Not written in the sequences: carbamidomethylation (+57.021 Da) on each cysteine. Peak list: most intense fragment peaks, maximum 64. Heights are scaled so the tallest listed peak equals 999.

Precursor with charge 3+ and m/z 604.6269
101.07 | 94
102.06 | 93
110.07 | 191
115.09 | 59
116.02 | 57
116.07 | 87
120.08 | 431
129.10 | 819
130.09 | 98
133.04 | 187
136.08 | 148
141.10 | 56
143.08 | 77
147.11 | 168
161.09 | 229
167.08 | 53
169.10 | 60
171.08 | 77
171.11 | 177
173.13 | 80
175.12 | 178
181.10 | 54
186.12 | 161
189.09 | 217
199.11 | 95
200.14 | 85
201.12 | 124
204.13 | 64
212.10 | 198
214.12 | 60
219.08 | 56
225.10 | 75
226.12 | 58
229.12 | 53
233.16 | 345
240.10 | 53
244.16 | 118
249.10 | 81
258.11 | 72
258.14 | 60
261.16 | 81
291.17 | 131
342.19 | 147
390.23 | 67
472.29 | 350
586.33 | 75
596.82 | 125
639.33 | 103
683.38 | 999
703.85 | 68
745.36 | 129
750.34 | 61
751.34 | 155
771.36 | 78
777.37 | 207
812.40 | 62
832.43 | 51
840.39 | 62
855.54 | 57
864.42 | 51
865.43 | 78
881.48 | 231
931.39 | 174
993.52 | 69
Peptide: TSSLSHSACPTPNPLSR - 90%
Share of listed intensity explained: 36% | Protein match: Protocadherin Fat 4 (FAT4, Q6V0I7) | Protein positions: 4684-4700 | Species: Homo sapiens | Observed mass: 1810.859 Da | Residues whose order the peaks leave open: T1-S2, S3-A8, P10-T11, P14-S16
What each peak is:
683.38 → y_6
472.29 → y_4
881.48 → y_8
161.09 → a_2
189.09 → b_2
110.07 → immonium H
133.04 → immonium C(cam)
175.12 → y_1
931.39 → b_9
342.19 → y_6^2
771.36 → b_8
171.08 → b_2-H2O
586.33 → y_5
258.11 → b_3-H2O
812.40 → y_15^2

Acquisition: The origin of the sample is Homo sapiens. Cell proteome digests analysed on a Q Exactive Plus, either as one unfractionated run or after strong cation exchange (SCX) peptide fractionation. Experimental condition: method: strong cation exchange fractionation; extract: strong cation exchange peptide fraction; fraction: SCX fraction 5. The proteins underwent trypsin digestion. The peptide ions were fragmented by HCD.